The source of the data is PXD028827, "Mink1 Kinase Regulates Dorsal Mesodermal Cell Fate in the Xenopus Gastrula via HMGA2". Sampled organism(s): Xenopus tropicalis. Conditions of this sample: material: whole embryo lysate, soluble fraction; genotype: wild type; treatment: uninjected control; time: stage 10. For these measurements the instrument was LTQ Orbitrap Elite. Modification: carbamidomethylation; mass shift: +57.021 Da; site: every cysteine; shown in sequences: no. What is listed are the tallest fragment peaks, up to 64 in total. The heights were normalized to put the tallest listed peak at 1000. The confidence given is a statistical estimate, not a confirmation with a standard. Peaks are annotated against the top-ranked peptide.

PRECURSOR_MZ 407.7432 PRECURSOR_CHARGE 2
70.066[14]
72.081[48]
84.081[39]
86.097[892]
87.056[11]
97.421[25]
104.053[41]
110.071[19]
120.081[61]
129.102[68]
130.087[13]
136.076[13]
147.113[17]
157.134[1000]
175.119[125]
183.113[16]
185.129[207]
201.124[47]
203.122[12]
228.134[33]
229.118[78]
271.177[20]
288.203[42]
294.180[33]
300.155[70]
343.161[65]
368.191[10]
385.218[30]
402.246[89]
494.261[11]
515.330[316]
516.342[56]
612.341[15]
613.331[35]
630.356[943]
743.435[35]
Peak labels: 157.134 (a2) | 630.356 (y5) | 86.097 (imm(L/I)) | 515.330 (y4) | 185.129 (b2) | 175.119 (y1) | 402.246 (y3) | 229.118 (int LD) | 300.155 (b3) | 516.342 (y4 isotope) | 201.124 (int LD-CO) | 743.435 (y6) | 613.331 (y5-NH3) | 228.134 (int GK(+42.01)) | 385.218 (y3-NH3) | 612.341 (y5-H2O)
Proposed peptide: ALDLGK(+42.01)R, probability 0.99
PTMs: acetylation on K6
Formula: C35H63N11O11
Theoretical neutral mass: 813.4709 Da
Bonds covered: 5 of 6
Residues whose order the peaks leave open: G5-K6